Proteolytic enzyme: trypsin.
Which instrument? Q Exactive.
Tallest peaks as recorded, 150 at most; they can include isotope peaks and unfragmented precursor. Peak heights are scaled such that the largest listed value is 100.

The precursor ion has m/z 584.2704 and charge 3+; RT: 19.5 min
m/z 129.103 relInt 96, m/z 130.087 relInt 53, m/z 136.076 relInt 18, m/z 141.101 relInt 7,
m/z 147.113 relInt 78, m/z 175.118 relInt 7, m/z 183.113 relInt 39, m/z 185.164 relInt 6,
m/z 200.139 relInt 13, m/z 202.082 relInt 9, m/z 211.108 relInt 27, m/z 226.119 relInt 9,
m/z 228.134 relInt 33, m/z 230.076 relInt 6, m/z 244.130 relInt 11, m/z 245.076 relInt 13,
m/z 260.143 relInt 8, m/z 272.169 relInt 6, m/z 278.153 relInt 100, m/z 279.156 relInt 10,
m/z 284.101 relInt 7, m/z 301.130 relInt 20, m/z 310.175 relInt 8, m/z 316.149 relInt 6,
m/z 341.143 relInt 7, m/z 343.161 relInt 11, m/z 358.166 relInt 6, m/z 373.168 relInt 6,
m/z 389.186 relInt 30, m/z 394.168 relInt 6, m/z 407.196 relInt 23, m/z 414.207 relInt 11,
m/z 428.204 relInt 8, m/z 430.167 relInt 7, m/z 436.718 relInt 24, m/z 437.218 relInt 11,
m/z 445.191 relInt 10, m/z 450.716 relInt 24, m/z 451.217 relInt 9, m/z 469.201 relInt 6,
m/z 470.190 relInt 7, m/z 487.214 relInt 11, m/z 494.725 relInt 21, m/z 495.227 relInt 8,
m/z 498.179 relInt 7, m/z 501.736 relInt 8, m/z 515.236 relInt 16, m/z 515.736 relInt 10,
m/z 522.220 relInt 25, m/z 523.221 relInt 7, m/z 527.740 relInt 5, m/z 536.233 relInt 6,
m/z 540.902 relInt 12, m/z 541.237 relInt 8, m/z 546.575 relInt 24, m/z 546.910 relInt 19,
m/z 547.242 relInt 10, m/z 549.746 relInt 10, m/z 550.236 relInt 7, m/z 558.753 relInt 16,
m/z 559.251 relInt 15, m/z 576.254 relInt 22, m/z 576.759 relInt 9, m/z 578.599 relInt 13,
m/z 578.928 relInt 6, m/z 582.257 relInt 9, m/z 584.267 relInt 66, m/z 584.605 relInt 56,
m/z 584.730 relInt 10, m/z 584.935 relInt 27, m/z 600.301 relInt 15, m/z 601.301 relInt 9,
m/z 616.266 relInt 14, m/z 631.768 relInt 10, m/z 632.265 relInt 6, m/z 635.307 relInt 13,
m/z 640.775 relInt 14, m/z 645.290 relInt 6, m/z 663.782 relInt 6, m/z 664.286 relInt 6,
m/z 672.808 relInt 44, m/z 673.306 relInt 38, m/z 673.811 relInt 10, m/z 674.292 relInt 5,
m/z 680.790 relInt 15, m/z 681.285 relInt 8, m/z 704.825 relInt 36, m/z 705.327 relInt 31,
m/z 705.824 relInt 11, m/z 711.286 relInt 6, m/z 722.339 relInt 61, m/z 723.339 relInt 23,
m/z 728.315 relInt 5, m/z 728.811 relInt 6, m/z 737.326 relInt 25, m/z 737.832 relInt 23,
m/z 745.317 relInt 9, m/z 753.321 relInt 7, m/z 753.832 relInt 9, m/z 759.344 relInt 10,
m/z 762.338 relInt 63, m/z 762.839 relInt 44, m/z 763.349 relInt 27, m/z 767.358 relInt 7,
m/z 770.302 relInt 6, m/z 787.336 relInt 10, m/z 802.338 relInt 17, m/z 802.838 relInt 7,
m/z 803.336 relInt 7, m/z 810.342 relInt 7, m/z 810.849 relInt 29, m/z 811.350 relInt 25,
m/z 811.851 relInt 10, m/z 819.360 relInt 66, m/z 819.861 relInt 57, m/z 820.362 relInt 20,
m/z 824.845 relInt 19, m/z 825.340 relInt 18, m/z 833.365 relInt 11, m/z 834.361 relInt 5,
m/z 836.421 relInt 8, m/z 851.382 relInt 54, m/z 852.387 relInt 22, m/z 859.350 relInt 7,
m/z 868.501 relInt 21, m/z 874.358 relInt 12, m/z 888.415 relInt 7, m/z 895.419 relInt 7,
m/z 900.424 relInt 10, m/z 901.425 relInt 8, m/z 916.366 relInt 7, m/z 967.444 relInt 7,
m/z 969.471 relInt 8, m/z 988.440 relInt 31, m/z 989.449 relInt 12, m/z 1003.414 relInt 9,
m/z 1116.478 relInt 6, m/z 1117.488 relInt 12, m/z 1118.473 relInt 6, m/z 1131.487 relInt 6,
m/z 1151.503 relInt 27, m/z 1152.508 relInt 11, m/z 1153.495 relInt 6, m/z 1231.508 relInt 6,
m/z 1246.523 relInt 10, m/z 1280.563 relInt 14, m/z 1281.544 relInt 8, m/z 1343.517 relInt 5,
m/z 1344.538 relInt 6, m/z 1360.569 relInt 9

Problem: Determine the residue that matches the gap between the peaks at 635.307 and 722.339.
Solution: Observed 87.032, residue mass 87.032, matched to serine (S).

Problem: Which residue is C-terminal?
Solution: Lysine (K).

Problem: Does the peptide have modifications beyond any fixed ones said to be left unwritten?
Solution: No, there is none to report.

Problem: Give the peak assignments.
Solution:
129.103	y1-H2O
130.087	y1-NH3
136.076	Imm-Y
147.113	y1
200.139	a2
202.082	int(ND-CO)
211.108	b2-NH3
228.134	b2
230.076	int(ND)
244.130	int(DK)
245.076	int(DE)
260.143	y2-H2O
278.153	y2
279.156	y2+i
301.130	int(YH)
316.149	int(SID)
343.161	b3
358.166	int(IDE)
373.168	int(DKE)
389.186	y3-H2O
407.196	y3
430.167	int(EYH)
445.191	int(ESID)
450.716	b7²⁺
451.217	b7²⁺+i
487.214	int(NDKE)
494.725	y8²⁺
495.227	y8²⁺+i
515.236	b8²⁺
515.736	b8²⁺+i
522.220	y4
523.221	y4+i
536.233	int(DKEY)
546.575	y13³⁺
546.910	y13³⁺+i
547.242	y13³⁺+2i
549.746	b9-H2O²⁺
550.236	b9-NH3²⁺
558.753	b9²⁺
559.251	b9²⁺+i
576.254	y9²⁺
576.759	y9²⁺+i
578.599	precursor-NH3³⁺
578.928	precursor-NH3³⁺+i
584.267	precursor³⁺
584.605	precursor³⁺+i
584.935	precursor³⁺+2i
600.301	b5
601.301	b5+i
631.768	y10-H2O²⁺
632.265	y10-H2O²⁺+i
635.307	y5
640.775	y10²⁺
672.808	b11²⁺
673.306	b11²⁺+i
673.811	b11²⁺+2i
704.825	y11²⁺
705.327	y11²⁺+i
705.824	y11²⁺+2i
722.339	y6
723.339	y6+i
728.811	b12-NH3²⁺
737.326	b12²⁺
737.832	b12²⁺+i
753.832	y12-NH3²⁺
762.338	y12²⁺
762.839	y12²⁺+i
763.349	y12²⁺+2i
810.849	y13-NH3²⁺
811.350	y13-NH3²⁺+i
811.851	y13-NH3²⁺+2i
819.360	y13²⁺
819.861	y13²⁺+i
820.362	y13²⁺+2i
833.365	y7-H2O
834.361	y7-H2O+i
851.382	y7
852.387	y7+i
900.424	b7
901.425	b7+i
988.440	y8
989.449	y8+i
1151.503	y9
1152.508	y9+i
1153.495	y9+2i

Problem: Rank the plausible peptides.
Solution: LNDKEYHESIDEMK
How sure: 99%
Next best: none close